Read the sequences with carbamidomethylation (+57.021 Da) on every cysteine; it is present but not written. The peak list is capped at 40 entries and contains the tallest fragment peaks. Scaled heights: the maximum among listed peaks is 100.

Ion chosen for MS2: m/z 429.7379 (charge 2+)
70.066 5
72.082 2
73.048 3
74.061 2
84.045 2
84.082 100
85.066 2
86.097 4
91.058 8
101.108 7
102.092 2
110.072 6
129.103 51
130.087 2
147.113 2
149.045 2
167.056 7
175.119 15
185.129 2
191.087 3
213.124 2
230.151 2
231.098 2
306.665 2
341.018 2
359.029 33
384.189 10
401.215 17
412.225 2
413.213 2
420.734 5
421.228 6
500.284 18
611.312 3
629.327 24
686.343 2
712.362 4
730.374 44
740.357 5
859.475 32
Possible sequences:
1) KTEVPER | 0.99
Molecular formula: C36H63N11O13
Calculated mass: 857.4607 Da
Error: +0.7 ppm
Intensity explained: 61%
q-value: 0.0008
Protein match: Ribosome hibernation promoting factor (lrtA, A0ABY3Z7I7)
Species: Streptomyces rimosus
Measured neutral mass: 857.461 Da
Order taken from the database: P5-E6
Peak labels: P immonium (70.066), V immonium (72.082), T immonium (74.061), E-H2O immonium (84.045), K-NH3 immonium (84.082), a1 (101.108), y1 (175.119), b2-NH3 (213.124), b2 (230.151), y3-NH3 (384.189), y3 (401.215), precursor-H2O++ (420.734), precursor-NH3++ (421.228), y4 (500.284), y5-H2O (611.312), y5 (629.327), y6-H2O (712.362), y6 (730.374)

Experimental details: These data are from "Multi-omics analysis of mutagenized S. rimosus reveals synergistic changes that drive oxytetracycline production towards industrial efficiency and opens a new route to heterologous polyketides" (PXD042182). Sampled organism(s): Streptomyces rimosus subsp. rimosus. The sample: material: cells. The protein sample was treated with trypsin for digestion. Spectra were acquired on Q Exactive HF. The peak lists were processed by MaxQuant, which moves fragments of known charge to their 1+ m/z.